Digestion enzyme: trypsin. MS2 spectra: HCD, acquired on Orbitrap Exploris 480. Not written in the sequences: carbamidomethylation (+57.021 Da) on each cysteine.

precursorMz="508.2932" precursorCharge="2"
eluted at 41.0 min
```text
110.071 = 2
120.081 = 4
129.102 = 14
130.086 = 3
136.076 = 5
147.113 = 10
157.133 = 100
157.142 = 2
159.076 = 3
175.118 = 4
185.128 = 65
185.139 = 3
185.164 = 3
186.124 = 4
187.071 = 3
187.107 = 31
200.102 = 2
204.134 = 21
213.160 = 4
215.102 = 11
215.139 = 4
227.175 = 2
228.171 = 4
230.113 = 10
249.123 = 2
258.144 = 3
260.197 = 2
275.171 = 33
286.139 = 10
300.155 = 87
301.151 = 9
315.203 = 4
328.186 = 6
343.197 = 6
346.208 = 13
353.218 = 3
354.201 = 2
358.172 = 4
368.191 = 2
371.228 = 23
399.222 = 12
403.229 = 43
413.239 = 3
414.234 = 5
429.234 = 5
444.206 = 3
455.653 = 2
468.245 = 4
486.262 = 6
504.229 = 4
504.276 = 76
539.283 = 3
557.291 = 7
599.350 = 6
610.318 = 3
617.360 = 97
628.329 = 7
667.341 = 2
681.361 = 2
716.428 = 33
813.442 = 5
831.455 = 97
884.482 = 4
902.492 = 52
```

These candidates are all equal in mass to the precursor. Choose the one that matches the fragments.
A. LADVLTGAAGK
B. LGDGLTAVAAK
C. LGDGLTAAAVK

Option: A; peptide: LADVLTGAAGK. Matches (b and y ions) = 13 for A, 5 for B and 5 for C.

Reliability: 99%
Fragment ions:
- 129.102: y1-18
- 130.086: y1-17
- 147.113: y1
- 157.133: a2
- 159.076: int(TG)
- 185.128: b2
- 185.164: int(VL-28)
- 186.124: y2-18
- 187.071: int(AD)
- 187.107: y2-17
- 200.102: int(GAA)
- 204.134: y2
- 213.160: int(VL)
- 215.102: int(DV)
- 215.139: int(LT)
- 230.113: int(TGA)
- 258.144: y3-17
- 275.171: y3
- 286.139: int(ADV)
- 300.155: b3
- 301.151: int(TGAA)
- 328.186: int(DVL)
- 343.197: int(LTGA)
- 346.208: y4
- 371.228: a4
- 399.222: b4
- 403.229: y5
- 429.234: int(DVLT)
- 486.262: y6-18
- 504.276: y6
- 599.350: y7-18
- 617.360: y7
- 716.428: y8
- 813.442: y9-18
- 831.455: y9
- 884.482: y10-18
- 902.492: y10